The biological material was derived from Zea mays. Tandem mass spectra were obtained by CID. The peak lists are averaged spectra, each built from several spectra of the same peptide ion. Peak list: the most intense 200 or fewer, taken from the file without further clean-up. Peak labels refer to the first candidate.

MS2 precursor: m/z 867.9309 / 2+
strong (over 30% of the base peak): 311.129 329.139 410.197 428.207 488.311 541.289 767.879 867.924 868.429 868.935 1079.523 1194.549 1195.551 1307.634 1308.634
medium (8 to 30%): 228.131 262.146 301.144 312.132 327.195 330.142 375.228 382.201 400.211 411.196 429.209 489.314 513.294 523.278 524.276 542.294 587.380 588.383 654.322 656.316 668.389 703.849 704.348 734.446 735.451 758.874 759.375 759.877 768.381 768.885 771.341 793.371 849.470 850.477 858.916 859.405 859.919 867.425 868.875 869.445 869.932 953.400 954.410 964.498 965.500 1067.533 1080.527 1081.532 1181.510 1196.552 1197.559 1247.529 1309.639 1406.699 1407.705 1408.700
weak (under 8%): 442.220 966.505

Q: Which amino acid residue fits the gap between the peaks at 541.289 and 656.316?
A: The interval measures 115.027 and matches aspartate (D), residue mass 115.027.

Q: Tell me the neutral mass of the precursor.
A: 1733.847 Da, obtained as 2 × (m/z − 1.00728).

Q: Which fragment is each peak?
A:
262.15	y2 +SR
375.23	y3 +I
488.31	y4 +L
587.38	y5 +V
734.45	y6 +F
849.47	y7 +D
964.50	y8 +D
1079.52	y9 +D
1194.55	y10 +D
1307.63	y11 +L
654.32	y11(2+)
1406.70	y12 +V
703.85	y12(2+)
767.88	y13(2+) +Q
329.14	b3 +EAQ
428.21	b4 +V
541.29	b5 +L
656.32	b6 +D
771.34	b7 +D
1247.53	b11
758.87	y13-18(2+)
311.13	b3-18
410.20	b4-18
523.28	b5-18
301.14	a3
400.21	a4
513.29	a5
858.92	precursor-18(2+)
859.41	precursor-17(2+)
867.92	precursor(2+)
228.13	internal QV
312.13	b3-18 isotope
330.14	b3 isotope
411.20	b4-18 isotope
429.21	b4 isotope
489.31	y4 isotope
542.29	b5 isotope
588.38	y5 isotope
704.35	y12(2+) isotope
735.45	y6 isotope
759.38	y13-18(2+) isotope
759.88	y13-18(2+) 2nd isotope
768.38	y13(2+) isotope
768.89	y13(2+) 2nd isotope
850.48	y7 isotope
859.92	precursor-17(2+) isotope
868.43	precursor(2+) isotope
868.94	precursor(2+) 2nd isotope
869.45	precursor(2+) 3rd isotope
965.50	y8 isotope
966.51	y8 2nd isotope
1080.53	y9 isotope
1081.53	y9 2nd isotope
1195.55	y10 isotope
1196.55	y10 2nd isotope
1197.56	y10 3rd isotope
1308.63	y11 isotope
1309.64	y11 2nd isotope
1407.71	y12 isotope
1408.70	y12 2nd isotope

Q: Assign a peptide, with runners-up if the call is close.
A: EAQVLDDDDFVLISR
Match confidence: 0.99

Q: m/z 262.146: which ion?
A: The peak at m/z 262.146 is the ion y2, which here means the last 2 residues (SR), charge 1+.

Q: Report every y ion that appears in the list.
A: y2, y3, y4, y5, y6, y7, y8, y9, y10, y11, y12 and y13.